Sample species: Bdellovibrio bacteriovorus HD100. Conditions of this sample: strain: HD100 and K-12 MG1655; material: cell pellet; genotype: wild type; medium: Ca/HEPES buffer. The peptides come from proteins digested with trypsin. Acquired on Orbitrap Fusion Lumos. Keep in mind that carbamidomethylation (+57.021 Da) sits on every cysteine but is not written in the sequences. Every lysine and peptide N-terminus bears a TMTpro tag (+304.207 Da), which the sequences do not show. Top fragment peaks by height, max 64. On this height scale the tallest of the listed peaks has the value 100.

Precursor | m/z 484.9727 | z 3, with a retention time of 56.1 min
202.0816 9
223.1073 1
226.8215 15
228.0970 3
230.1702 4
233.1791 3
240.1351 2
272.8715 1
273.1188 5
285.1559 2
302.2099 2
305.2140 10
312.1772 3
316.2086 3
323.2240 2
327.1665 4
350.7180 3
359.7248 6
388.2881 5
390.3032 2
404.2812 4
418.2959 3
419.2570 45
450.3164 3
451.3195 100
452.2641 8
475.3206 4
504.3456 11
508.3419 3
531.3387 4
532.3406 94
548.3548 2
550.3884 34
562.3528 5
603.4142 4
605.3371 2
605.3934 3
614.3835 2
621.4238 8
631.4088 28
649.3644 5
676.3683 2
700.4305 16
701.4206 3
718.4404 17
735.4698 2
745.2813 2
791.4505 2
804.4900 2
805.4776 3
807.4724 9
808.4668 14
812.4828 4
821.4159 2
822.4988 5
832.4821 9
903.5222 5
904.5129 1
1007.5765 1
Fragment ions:
202.0816 int(SN)
273.1188 int(SNA)
285.1559 int(NAV)
305.2140 whole tag
359.7248 y4-NH3++
419.2570 b1
451.3195 y1
504.3456 a2
532.3406 b2
550.3884 y2
603.4142 a3
614.3835 b3-NH3
621.4238 y3
631.4088 b3
700.4305 b4-H2O
701.4206 b4-NH3
718.4404 b4
735.4698 y4
804.4900 y5-H2O
805.4776 y5-NH3
822.4988 y5
832.4821 b5
903.5222 b6
Candidate peptides:
#1 NLVSNAVK 0.99
Calculated monoisotopic mass: 1451.8957 Da
Error: +0.4 ppm
Protein: histidine kinase (phoR, Q6MP47)
Protein positions: 375-382
Taxon: Bdellovibrio bacteriovorus
Neutral mass: 1451.896 Da
Residues the ladder does not order: none